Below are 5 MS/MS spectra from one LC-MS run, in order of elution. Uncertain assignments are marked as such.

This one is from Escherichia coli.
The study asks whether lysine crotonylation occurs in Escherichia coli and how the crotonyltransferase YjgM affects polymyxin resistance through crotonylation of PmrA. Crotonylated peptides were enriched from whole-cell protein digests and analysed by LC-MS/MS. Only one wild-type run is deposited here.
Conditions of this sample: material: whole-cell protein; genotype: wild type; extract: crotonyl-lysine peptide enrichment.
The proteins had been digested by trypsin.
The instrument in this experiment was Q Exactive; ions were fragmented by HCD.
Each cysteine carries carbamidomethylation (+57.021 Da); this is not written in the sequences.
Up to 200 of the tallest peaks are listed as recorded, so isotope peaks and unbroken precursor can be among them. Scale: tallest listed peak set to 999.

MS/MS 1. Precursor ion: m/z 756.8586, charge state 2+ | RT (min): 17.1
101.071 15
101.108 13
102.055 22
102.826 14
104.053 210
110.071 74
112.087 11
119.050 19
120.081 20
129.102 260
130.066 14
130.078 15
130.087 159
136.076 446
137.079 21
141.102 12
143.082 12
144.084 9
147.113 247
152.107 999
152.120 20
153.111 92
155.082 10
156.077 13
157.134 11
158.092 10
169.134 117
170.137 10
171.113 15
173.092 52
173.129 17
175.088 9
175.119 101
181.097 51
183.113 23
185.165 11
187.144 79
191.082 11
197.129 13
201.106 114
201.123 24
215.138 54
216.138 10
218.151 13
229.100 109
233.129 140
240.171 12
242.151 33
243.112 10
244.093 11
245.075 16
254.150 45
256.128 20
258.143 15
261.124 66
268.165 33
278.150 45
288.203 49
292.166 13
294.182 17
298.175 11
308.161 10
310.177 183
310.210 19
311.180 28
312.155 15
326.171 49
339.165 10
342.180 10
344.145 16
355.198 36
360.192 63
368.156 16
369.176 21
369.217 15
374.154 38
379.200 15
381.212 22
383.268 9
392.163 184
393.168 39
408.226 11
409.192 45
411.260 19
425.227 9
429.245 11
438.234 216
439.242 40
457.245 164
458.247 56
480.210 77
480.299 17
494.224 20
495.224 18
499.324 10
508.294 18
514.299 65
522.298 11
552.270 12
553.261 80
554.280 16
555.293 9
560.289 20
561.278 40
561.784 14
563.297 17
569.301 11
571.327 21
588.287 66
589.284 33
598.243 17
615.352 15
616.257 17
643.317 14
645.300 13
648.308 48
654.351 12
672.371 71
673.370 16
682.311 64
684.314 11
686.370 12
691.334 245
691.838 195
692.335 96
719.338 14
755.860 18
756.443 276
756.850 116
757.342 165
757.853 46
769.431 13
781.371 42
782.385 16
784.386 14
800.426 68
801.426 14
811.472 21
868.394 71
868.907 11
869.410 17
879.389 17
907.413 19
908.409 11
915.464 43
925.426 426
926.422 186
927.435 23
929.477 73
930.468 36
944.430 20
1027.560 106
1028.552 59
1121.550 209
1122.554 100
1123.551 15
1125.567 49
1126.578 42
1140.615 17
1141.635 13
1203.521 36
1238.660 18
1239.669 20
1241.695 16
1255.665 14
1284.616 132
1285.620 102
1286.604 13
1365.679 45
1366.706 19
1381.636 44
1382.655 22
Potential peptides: {"MPYK[+68.0262]GSVEN[+0.9840]GAYK": 0.90}
Monoisotopic mass: 1511.6966 Da | Mass error: +4.0 ppm | Explained intensity: 54% | Backbone bonds with an ion: 12 of 12
Assigned peaks: 101.11 immonium K, 102.06 immonium E, 104.05 immonium M, 129.10 y1-H2O+, 130.09 y1-NH3+, 136.08 immonium Y, 137.08 immonium Y iso1, 147.11 y1+, 201.11 a2+, 229.10 b2+, 233.13 PY-CO internal, 244.09 N[+0.9840]GA internal, 245.08 EN[+0.9840] internal, 254.15 K[+68.0262]G internal, 261.12 PY internal, 292.17 y2-H2O+, 310.18 y2+, 311.18 y2+ iso1, 344.15 VEN[+0.9840] internal, 360.19 YK[+68.0262] internal, 374.15 b3-H2O+, 381.21 y3+, 392.16 b3+, 393.17 b3+ iso1, 438.23 y4+, 439.24 y4+ iso1, 457.25 PYK[+68.0262] internal, 458.25 PYK[+68.0262] internal iso1, 552.27 y10-H2O++, 553.26 y5+, 560.29 a4+, 561.28 y10++, 561.78 y10++ iso1, 588.29 b4+, 645.30 b5+, 682.31 y6+, 691.33 y12++, 691.84 y12++ iso1, 692.34 y12++ iso2, 756.85 prec++, 781.37 y7+, 868.39 y8+, 907.41 y9-H2O+, 908.41 y9-H2O+ iso1, 925.43 y9+, 926.42 y9+ iso1, 1121.55 y10+, 1122.55 y10+ iso1, 1123.55 y10+ iso2, 1203.52 b11+, 1284.62 y11+, 1285.62 y11+ iso1

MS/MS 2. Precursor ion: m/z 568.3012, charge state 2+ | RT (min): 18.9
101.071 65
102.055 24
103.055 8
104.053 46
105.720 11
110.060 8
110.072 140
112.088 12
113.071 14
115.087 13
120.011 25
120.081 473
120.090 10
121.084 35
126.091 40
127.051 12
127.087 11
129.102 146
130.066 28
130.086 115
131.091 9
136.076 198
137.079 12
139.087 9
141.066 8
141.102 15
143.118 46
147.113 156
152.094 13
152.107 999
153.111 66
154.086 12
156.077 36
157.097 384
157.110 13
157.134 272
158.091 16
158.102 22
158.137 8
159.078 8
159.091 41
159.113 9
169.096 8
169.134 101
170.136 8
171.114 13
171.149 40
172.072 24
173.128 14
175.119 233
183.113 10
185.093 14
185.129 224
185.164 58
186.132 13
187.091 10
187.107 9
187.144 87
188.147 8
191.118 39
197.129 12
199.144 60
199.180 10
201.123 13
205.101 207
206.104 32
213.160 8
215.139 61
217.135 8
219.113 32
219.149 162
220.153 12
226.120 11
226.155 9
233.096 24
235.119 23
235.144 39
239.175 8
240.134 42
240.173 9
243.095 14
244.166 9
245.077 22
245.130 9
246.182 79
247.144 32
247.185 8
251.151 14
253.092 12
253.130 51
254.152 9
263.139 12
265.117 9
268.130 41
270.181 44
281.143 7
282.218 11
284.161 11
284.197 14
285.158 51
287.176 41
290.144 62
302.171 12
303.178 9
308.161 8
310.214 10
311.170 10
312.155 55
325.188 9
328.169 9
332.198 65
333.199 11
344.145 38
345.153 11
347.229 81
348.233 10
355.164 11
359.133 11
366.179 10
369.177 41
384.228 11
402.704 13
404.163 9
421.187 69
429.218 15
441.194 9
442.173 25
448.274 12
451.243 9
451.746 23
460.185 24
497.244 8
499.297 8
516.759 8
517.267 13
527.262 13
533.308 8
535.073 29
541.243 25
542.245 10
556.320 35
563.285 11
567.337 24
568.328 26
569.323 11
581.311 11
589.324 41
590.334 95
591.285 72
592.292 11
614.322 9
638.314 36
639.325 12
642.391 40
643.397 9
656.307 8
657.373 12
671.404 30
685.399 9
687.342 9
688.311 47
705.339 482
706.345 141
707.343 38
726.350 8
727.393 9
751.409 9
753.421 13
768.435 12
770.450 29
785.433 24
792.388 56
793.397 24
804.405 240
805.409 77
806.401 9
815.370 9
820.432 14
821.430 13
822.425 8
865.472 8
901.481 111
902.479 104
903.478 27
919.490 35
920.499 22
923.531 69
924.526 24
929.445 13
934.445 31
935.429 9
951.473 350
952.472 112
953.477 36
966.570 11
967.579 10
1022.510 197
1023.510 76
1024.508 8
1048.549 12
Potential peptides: {"IAFVNK[+42.0106]MDR": 0.90}
Monoisotopic mass: 1134.5856 Da | Mass error: +2.0 ppm | Explained intensity: 36% | Backbone bonds with an ion: 7 of 8
Assigned peaks: 104.05 immonium M, 112.09 immonium R-NH3, 120.08 immonium F, 121.08 immonium F iso1, 126.09 immonium K(ac)-NH3, 143.12 immonium K(ac), 157.11 y1-H2O+, 157.13 a2+, 158.09 y1-NH3+, 158.14 a2+ iso1, 175.12 y1+, 185.13 b2+, 186.13 b2+ iso1, 290.14 y2+, 332.20 b3+, 333.20 b3+ iso1, 402.70 y6++, 404.16 y3-NH3+, 421.19 y3+, 688.31 y5-NH3+, 705.34 y5+, 706.35 y5+ iso1, 707.34 y5+ iso2, 804.41 y6+, 805.41 y6+ iso1, 934.45 y7-NH3+, 951.47 y7+, 952.47 y7+ iso1, 953.48 y7+ iso2, 1022.51 y8+, 1023.51 y8+ iso1, 1024.51 y8+ iso2

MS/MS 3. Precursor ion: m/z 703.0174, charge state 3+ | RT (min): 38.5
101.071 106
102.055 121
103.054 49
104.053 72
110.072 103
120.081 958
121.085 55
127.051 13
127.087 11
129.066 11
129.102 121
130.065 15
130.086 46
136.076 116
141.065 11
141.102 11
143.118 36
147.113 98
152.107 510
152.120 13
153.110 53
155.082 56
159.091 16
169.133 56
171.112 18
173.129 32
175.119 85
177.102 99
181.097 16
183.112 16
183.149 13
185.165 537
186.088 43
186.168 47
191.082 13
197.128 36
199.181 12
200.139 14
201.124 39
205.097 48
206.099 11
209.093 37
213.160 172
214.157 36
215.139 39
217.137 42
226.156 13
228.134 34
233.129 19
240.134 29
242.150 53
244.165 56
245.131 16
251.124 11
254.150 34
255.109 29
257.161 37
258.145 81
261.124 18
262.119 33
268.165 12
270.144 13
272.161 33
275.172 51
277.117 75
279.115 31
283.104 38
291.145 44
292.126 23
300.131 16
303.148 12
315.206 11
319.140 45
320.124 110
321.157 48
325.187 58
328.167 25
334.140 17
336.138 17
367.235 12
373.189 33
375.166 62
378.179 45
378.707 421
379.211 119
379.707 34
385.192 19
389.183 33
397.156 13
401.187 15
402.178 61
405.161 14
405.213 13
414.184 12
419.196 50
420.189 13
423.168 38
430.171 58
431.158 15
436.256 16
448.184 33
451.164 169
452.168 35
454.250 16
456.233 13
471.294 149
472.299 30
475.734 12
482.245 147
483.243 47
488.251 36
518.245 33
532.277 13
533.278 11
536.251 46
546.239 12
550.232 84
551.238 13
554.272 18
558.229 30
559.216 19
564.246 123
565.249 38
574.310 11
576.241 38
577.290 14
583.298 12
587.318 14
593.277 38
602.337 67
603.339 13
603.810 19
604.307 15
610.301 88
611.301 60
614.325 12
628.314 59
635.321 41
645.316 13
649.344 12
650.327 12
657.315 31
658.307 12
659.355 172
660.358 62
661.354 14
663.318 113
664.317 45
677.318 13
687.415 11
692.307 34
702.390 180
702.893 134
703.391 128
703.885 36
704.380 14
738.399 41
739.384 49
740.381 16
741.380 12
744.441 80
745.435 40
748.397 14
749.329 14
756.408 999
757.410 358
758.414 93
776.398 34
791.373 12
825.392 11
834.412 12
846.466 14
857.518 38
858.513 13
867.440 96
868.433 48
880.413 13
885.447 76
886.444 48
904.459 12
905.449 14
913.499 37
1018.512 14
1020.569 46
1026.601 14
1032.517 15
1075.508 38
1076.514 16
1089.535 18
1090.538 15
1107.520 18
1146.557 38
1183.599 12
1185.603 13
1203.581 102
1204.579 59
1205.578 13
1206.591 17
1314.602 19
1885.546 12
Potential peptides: {"VIN[+0.9840]GFMIQGGGFEPGMK[+68.0262]QK": 0.90}
Monoisotopic mass: 2106.0278 Da | Mass error: +1.2 ppm | Explained intensity: 62% | Backbone bonds with an ion: 15 of 18
Assigned peaks: 101.07 immonium Q, 102.06 immonium E, 104.05 immonium M, 120.08 immonium F, 121.09 immonium F iso1, 127.09 PG-CO internal, 129.10 y1-H2O+, 130.09 y1-NH3+, 147.11 y1+, 155.08 PG internal, 177.10 GF-CO internal, 185.17 a2+, 186.09 QG internal, 186.17 a2+ iso1, 205.10 GF internal, 206.10 GF internal iso1, 213.16 b2+, 214.16 IQ-CO internal, 217.14 MI-CO internal, 242.15 IQ internal, 245.13 MI internal, 251.12 FM-CO internal, 257.16 y2-H2O+, 258.15 y2-NH3+, 262.12 GGF internal, 275.17 y2+, 277.12 FE internal, 279.12 FM internal, 300.13 QGGG internal, 319.14 GGGF internal, 320.12 N[+0.9840]GF internal, 325.19 K[+68.0262]Q internal, 328.17 MK[+68.0262] internal, 334.14 GFE internal, 336.14 GFM internal, 373.19 MIQ internal, 378.71 y6++, 379.21 y6++ iso1, 385.19 GMK[+68.0262] internal, 451.16 N[+0.9840]GFM internal, 452.17 N[+0.9840]GFM internal iso1, 471.29 y3+, 472.30 y3+ iso1, 482.25 PGMK[+68.0262] internal, 532.28 b5+, 602.34 y4+, 603.34 y4+ iso1, 610.30 PGMK[+68.0262]Q internal, 611.30 PGMK[+68.0262]Q internal iso1, 635.32 a6+, 657.32 y12-H2O++, 659.36 y5+, 660.36 y5+ iso1, 663.32 b6+, 664.32 b6+ iso1, 739.38 y6-NH3+, 740.38 y6-NH3+ iso1, 741.38 y6-NH3+ iso2, 756.41 y6+, 757.41 y6+ iso1, 758.41 y6+ iso2, 776.40 b7+, 867.44 y7-H2O+, 885.45 y7+, 886.44 y7+ iso1, 904.46 b8+, 1018.51 b10+, 1032.52 y8+, 1089.54 y9+, 1090.54 y9+ iso1, 1146.56 y10+, 1203.58 y11+, 1204.58 y11+ iso1, 1205.58 y11+ iso2, 1206.59 y11+ iso3

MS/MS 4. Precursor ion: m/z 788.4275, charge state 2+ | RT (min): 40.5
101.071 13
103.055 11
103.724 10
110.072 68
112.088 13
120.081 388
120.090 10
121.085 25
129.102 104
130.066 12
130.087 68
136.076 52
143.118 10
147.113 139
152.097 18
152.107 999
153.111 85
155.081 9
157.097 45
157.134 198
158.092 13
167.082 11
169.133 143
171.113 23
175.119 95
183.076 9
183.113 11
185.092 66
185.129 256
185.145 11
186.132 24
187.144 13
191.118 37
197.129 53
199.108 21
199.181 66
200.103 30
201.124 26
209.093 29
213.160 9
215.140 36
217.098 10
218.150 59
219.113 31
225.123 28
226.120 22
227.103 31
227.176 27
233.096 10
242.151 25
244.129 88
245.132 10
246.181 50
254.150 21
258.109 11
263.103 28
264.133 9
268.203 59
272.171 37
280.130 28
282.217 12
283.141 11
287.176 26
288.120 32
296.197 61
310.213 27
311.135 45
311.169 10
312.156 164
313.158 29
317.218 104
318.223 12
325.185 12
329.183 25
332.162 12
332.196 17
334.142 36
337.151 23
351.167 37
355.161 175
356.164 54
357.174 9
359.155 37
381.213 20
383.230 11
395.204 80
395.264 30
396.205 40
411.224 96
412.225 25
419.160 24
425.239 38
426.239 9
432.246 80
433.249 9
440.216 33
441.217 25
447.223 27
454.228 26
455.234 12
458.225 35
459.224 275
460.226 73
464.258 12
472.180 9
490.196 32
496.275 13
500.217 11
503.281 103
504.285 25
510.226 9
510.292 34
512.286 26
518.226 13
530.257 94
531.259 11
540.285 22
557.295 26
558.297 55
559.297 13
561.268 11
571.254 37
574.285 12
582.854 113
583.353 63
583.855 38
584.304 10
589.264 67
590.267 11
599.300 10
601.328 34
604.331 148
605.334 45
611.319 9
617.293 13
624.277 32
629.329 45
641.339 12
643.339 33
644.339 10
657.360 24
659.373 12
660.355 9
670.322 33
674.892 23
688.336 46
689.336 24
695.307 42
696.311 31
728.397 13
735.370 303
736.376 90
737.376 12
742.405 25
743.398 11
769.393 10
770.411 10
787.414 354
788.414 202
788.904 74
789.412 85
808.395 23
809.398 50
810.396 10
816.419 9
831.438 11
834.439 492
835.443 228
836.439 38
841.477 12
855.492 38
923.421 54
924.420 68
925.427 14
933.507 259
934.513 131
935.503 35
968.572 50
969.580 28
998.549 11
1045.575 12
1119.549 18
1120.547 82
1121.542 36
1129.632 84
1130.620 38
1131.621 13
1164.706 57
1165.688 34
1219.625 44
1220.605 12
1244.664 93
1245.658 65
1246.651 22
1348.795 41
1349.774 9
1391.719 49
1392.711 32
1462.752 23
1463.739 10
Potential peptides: {"IAFDK[+68.0262]VVMTADAVK": 0.90}
Monoisotopic mass: 1574.8378 Da | Mass error: +1.7 ppm | Explained intensity: 43% | Backbone bonds with an ion: 13 of 13
Assigned peaks: 120.08 immonium F, 121.09 immonium F iso1, 129.10 y1-H2O+, 130.09 y1-NH3+, 147.11 y1+, 157.13 a2+, 185.13 b2+, 186.13 b2+ iso1, 246.18 y2+, 258.11 ADA internal, 288.12 TAD internal, 317.22 y3+, 318.22 y3+ iso1, 332.16 VMT internal, 332.20 b3+, 334.14 AFD internal, 357.17 ADAV internal, 359.16 TADA internal, 395.26 K[+68.0262]VV internal, 411.22 DK[+68.0262]V internal, 412.23 DK[+68.0262]V internal iso1, 419.16 MTAD internal, 432.25 y4+, 433.25 y4+ iso1, 447.22 b4+, 459.22 FDK[+68.0262] internal, 460.23 FDK[+68.0262] internal iso1, 503.28 y5+, 504.29 y5+ iso1, 510.29 DK[+68.0262]VV internal, 530.26 AFDK[+68.0262] internal, 531.26 AFDK[+68.0262] internal iso1, 604.33 y6+, 605.33 y6+ iso1, 643.34 b5+, 644.34 b5+ iso1, 735.37 y7+, 736.38 y7+ iso1, 737.38 y7+ iso2, 742.41 b6+, 816.42 y8-H2O+, 834.44 y8+, 835.44 y8+ iso1, 836.44 y8+ iso2, 841.48 b7+, 933.51 y9+, 934.51 y9+ iso1, 1129.63 y10+, 1244.66 y11+, 1245.66 y11+ iso1, 1246.65 y11+ iso2, 1391.72 y12+, 1392.71 y12+ iso1, 1462.75 y13+

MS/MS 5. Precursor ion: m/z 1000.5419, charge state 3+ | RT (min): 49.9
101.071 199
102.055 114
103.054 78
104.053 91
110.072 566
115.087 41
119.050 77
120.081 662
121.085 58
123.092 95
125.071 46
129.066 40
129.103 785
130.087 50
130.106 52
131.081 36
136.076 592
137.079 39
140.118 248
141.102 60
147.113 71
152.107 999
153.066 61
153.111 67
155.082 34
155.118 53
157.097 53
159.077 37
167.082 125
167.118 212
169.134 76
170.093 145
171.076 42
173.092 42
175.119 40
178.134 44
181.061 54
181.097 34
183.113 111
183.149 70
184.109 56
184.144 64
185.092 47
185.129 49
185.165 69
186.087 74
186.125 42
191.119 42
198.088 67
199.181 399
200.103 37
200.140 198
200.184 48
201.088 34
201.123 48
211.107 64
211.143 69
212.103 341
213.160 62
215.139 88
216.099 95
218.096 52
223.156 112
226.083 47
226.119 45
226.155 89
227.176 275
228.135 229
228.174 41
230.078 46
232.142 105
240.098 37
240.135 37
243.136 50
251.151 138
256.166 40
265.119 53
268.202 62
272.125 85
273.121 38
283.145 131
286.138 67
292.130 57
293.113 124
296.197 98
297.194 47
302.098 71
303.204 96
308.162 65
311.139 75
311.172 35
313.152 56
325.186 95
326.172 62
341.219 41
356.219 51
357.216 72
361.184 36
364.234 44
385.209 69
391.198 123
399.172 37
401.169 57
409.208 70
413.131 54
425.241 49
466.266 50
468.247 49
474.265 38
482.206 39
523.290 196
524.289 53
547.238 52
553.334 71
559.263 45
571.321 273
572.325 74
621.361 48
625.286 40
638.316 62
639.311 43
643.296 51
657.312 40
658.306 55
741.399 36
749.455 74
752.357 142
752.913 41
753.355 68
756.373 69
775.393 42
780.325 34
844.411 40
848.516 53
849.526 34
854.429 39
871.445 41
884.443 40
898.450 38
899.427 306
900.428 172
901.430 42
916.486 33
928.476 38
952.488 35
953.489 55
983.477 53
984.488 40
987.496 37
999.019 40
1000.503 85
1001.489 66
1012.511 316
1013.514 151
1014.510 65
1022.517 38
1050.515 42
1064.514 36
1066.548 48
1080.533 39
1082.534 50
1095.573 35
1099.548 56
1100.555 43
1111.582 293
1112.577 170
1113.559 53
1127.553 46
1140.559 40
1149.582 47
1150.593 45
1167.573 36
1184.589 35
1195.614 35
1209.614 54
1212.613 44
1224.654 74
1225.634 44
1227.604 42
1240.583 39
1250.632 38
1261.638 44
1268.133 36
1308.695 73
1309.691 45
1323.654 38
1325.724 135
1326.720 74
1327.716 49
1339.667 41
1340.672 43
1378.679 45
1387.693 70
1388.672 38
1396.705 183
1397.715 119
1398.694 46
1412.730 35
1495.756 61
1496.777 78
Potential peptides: {"ILEN[+0.9840]GEVKPLDVK[+68.0262]VGDIVIFNDGYGVK": 0.70, "something unlisted": 0.30}
Assigned peaks: 102.06 immonium E, 120.08 immonium F, 121.09 immonium F iso1, 129.10 y1-H2O+, 130.09 y1-NH3+, 130.11 y1-H2O+ iso1, 136.08 immonium Y, 137.08 immonium Y iso1, 147.11 y1+, 152.11 y3++, 199.18 a2+, 200.18 a2+ iso1, 227.18 b2+, 272.13 VGD internal, 286.14 GEV internal, 302.10 EN[+0.9840]G internal, 303.20 y3+, 326.17 PLD internal, 356.22 b3+, 357.22 EVK internal, 385.21 VGDI internal, 401.17 N[+0.9840]GEV internal, 425.24 PLDV internal, 466.27 y4+, 468.25 K[+68.0262]VGD internal, 523.29 y5+, 524.29 y5+ iso1, 621.36 PLDVK[+68.0262] internal, 638.32 y6+, 657.31 b6+, 752.36 y7+, 752.91 b13++, 753.36 y7+ iso1, 756.37 b7+, 899.43 y8+, 900.43 y8+ iso1, 901.43 y8+ iso2, 953.49 y17++, 1012.51 y9+, 1013.51 y9+ iso1, 1014.51 y9+ iso2, 1111.58 y10+, 1112.58 y10+ iso1, 1224.65 y11+, 1308.70 b12+, 1309.69 b12+ iso1, 1396.71 y13+, 1397.72 y13+ iso1